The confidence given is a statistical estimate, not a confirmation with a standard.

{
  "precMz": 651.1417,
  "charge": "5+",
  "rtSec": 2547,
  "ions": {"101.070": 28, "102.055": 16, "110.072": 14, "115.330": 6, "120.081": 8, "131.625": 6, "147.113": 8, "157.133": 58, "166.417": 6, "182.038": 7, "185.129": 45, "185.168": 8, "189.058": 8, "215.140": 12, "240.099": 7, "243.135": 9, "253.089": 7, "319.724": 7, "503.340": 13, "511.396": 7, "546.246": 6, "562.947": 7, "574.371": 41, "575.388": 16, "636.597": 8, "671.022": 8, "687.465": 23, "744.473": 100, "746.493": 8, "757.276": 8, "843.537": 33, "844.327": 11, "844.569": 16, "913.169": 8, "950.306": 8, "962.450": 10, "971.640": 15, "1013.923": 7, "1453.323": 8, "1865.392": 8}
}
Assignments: y1 +K = 147.113, y4 +IRS = 503.340, y5 +A = 574.371, y7 +GL = 744.473, y8 +V = 843.537, b2 +LA = 185.129, a2 = 157.133, internal IE-CO = 215.140, internal IE = 243.135, imm(Q) = 101.070, imm(E) = 102.055, imm(H) = 110.072, imm(F) = 120.081
Leading candidate: LAIEAGFRHIDSAHLYNNEEQVGLAIRSK
Probability: 60%

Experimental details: Organism: Homo sapiens. The proteins underwent trypsin digestion. Fragment ions were generated by HCD.